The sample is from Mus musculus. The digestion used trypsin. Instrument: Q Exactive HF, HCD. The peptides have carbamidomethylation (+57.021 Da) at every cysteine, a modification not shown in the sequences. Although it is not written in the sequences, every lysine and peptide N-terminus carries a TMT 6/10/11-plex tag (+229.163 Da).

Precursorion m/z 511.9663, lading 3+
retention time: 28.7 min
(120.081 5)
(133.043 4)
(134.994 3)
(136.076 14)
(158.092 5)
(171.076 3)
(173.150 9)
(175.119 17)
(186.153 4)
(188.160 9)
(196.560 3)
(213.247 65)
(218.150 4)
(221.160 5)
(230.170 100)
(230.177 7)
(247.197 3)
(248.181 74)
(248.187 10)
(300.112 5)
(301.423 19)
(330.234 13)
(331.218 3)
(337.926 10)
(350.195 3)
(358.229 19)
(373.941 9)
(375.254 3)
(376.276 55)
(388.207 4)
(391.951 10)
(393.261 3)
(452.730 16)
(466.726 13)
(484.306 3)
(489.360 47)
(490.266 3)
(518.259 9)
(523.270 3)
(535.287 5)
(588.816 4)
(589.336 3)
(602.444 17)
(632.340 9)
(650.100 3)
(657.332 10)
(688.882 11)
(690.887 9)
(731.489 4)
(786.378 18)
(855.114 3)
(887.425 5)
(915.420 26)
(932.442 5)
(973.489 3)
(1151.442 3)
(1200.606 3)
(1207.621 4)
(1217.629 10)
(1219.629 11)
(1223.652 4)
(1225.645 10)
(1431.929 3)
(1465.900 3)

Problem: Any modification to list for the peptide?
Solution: No modifications to list.

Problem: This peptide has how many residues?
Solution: Residue count: 8.

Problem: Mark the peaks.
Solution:
133.043	imm C(cam)
230.170	tag ion
330.234	a1
358.229	b1
376.276	y1
466.726	b5^2
489.360	y2
490.266	a2
518.259	b2
523.270	b6^2
602.444	y3
657.332	b3-NH3
731.489	y4
786.378	b4-NH3
915.420	b5-NH3
932.442	b5

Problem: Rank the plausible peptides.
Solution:
1. QCREEILK | confident

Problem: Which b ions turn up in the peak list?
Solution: b1, b2, b5 and b6.

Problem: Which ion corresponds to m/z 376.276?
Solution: You are looking at y1 at m/z 376.276, which corresponds to the last residue (K), charge 1+.